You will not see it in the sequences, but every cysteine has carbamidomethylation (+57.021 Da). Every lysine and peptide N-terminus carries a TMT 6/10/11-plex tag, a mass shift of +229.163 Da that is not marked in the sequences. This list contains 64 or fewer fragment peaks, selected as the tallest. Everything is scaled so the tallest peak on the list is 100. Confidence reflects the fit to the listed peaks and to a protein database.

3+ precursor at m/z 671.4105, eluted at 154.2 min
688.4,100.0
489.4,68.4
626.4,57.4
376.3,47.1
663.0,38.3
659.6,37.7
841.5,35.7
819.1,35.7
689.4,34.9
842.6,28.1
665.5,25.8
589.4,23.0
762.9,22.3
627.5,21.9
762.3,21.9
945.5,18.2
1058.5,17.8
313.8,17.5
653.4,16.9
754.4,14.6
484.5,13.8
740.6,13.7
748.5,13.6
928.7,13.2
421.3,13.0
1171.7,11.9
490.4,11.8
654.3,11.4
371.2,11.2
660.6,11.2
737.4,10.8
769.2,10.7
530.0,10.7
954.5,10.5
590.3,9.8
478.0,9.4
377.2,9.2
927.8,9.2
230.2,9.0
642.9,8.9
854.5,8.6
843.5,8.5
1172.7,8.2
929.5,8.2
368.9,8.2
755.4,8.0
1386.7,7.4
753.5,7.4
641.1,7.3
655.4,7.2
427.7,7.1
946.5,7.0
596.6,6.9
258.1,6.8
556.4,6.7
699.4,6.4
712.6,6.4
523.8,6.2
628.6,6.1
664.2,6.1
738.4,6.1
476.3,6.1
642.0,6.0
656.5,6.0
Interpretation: VFLVPCLLSQHLK
Assignment confidence: confident, 99%
Modified residues: only the fixed ones; Elemental formula: C89[13C]8H160N20[15N]2O21S; Precursor error: +1.9 ppm; Explained intensity: 69%; Bonds covered: 10 of 12; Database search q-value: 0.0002; Organism: Homo sapiens
Peak assignments:
313.8 → y3^2
376.3 → y1
377.2 → y1 13C
421.3 → y5^2
476.3 → b2
478.0 → y6^2
489.4 → y2
490.4 → y2 13C
530.0 → b7^2
589.4 → b3
590.3 → b3 13C
626.4 → y3
627.5 → y3 13C
663.0 → y9^2
665.5 → prec-H2O^3
688.4 → b4
689.4 → b4 13C
712.6 → y10^2
737.4 → y4-NH3
738.4 → y4-NH3 13C
753.5 → b11-H2O^2
754.4 → y4
755.4 → y4 13C
762.3 → b11^2
769.2 → y11^2
819.1 → b12^2
841.5 → y5
945.5 → b6
946.5 → b6 13C
954.5 → y6
1058.5 → b7
1171.7 → b8
1172.7 → b8 13C
1386.7 → b10

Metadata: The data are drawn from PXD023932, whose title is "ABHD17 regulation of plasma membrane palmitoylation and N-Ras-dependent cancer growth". Sample origin: Homo sapiens. Conditions of this sample: strain: OCI-AML3; material: cells. The peptides result from digestion with trypsin. Fragmentation used: CID. Fragment tolerance: 0.5 m/z.